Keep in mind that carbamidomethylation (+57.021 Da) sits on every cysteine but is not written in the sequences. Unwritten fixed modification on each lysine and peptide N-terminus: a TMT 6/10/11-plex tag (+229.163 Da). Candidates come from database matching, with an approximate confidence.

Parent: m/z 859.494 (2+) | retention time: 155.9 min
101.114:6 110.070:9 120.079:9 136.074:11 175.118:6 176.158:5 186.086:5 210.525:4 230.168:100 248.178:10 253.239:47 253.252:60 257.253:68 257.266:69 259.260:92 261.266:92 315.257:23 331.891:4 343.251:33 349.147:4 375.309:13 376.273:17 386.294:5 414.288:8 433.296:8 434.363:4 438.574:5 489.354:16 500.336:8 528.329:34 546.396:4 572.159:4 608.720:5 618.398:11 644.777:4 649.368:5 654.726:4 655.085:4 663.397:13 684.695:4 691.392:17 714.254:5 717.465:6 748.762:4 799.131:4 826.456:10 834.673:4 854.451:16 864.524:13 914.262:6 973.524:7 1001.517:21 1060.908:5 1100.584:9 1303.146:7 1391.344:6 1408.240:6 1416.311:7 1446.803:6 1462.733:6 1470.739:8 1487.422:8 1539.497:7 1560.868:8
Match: LANYYFVELK [secure, 99%]
Share of listed intensity explained: 38%
Backbone bonds with an ion: 9 of 9
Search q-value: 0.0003
Neutral mass: 1716.973 Da
Marked peaks: 120.079 [imm. F], 136.074 [imm. Y], 230.168 [whole tag], 315.257 [a1], 343.251 [b1], 349.147 [ANY internal], 376.273 [y1], 386.294 [a2], 414.288 [b2], 489.354 [y2], 500.336 [a3], 528.329 [b3], 618.398 [y3], 663.397 [a4], 691.392 [b4], 717.465 [y4], 826.456 [a5], 854.451 [b5], 864.524 [y5], 973.524 [a6], 1001.517 [b6], 1100.584 [b7]

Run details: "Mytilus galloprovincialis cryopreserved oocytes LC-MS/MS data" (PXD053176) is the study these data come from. Sample organism: Mytilus galloprovincialis. Sample conditions: material: oocytes; multiplexed conditions: seawater control, DMSO 1.5 M, ethylene glycol 1.5 M, each cryoprotectant with flash freezing or monitored slow freezing; fraction: 7. Protease for the digest: trypsin. MS instrument: LTQ Orbitrap Elite.